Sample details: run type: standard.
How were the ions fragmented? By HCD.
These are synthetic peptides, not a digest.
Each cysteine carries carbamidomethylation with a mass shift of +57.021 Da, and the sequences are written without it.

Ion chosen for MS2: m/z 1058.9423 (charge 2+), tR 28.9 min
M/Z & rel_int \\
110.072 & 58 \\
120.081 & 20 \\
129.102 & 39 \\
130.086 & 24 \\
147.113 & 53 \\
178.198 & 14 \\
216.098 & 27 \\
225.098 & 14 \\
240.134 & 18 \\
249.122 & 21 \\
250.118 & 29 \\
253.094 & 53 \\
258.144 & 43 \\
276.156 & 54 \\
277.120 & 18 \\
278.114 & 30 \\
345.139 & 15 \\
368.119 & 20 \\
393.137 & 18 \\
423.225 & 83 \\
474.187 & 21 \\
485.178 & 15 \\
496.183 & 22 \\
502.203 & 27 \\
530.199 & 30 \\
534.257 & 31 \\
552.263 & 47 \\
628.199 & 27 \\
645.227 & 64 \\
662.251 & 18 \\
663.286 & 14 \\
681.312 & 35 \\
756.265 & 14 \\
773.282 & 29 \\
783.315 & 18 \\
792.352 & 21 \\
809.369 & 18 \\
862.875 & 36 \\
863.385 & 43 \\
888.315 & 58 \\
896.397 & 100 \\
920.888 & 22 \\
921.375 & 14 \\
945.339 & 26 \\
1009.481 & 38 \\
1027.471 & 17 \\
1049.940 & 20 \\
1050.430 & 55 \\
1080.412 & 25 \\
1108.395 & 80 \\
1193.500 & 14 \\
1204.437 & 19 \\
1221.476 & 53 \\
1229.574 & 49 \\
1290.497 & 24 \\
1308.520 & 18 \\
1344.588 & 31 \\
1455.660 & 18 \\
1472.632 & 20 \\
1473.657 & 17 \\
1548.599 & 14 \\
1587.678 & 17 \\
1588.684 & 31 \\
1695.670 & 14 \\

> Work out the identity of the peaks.
147.113: y1 +K
276.156: y2 +E
423.225: y3 +F
552.263: y4 +E
681.312: y5 +E
809.369: y6 +Q
896.397: y7 +S
1009.481: y8 +I
1229.574: y10 +GY
1344.588: y11 +D
1472.632: y12 +Q
1587.678: y13 +D
862.875: y14++ +H
278.114: b2 +NY
393.137: b3 +D
530.199: b4 +H
645.227: b5 +D
773.282: b6 +Q
888.315: b7 +D
945.339: b8 +G
1108.395: b9 +Y
1221.476: b10 +I
1308.520: b11 +S
783.315: b13++ +QE
921.375: b15++ +EF
129.102: y1-H2O
130.086: y1-NH3
258.144: y2-H2O
534.257: y4-H2O
663.286: y5-H2O
792.352: y6-NH3
628.199: b5-NH3
756.265: b6-NH3
1204.437: b10-NH3
1290.497: b11-H2O
1548.599: b13-NH3
250.118: a2
502.203: a4
1049.940: precursor-H2O++
1050.430: precursor-NH3++
216.098: int(SQ)
225.098: int(DH-CO)
249.122: int(EF-CO)
253.094: int(DH)
277.120: int(EF)
345.139: int(SQE)
368.119: int(DHD)
474.187: int(SQEE)
110.072: H immonium
120.081: F immonium
1588.684: y13 M+1

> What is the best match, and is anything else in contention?
  NYDHDQDGYISQEEFEK, 0.99

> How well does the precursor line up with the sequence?
We calculate m/z 1058.9402, so the error is +2.0 ppm.

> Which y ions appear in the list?
y1, y2, y3, y4, y5, y6, y7, y8, y10, y11, y12, y13 and y14.

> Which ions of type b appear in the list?
b2, b3, b4, b5, b6, b7, b8, b9, b10, b11, b13 and b15.

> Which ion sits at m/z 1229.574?
The peak at m/z 1229.574 is the ion y10, which here means the last 10 residues (GYISQEEFEK), charge 1+.